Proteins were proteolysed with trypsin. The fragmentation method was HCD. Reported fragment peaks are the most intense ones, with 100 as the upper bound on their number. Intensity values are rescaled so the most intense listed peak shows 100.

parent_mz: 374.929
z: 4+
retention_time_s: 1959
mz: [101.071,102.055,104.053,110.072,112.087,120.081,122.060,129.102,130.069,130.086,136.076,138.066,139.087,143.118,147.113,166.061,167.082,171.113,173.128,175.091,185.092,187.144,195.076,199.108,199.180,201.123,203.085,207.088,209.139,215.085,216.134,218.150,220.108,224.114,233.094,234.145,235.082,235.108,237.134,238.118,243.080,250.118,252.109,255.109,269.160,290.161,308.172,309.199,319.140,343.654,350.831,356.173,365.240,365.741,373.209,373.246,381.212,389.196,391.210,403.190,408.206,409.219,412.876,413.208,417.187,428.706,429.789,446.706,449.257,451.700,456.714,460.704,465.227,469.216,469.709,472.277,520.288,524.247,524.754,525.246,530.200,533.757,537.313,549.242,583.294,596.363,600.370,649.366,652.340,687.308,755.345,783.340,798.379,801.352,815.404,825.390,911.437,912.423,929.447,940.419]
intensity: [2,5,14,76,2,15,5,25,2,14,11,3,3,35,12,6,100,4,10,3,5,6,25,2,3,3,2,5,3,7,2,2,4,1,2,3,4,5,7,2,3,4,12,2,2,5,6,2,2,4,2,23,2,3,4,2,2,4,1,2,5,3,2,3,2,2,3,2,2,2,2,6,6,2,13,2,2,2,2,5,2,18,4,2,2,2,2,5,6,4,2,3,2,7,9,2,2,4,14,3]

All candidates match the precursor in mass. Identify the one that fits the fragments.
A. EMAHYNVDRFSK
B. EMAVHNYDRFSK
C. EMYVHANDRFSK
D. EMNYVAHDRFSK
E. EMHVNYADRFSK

Choose B, EMAVHNYDRFSK. In terms of matched b and y ions, the counts are 9 for A, 15 for B, 7 for C, 7 for D and 7 for E.

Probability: 99%
Ion assignments:
a1 102.055
Imm-M 104.053
Imm-H 110.072
Imm-R-17 112.087
Imm-F 120.081
y1-18 129.102
y1-17 130.086
Imm-Y 136.076
y1 147.113
y2-18 216.134
a2 233.094
y2 234.145
b2-18 243.080
y4^2 269.160
internal AVH 308.172
y8^3 356.173
y3 381.212
y9^3 389.196
internal RFS 391.210
y6^2 408.206
y10^3 412.876
y10^3 13C 413.208
y7-17^2 456.714
y7^2 465.227
y4-17 520.288
y8-18^2 524.754
y8-17^2 525.246
internal HNYD 530.200
y8^2 533.757
y4 537.313
internal NYDR 549.242
y9^2 583.294
y5 652.340
y6-17 798.379
y6 815.404
y7-18 911.437
y7-17 912.423
y7 929.447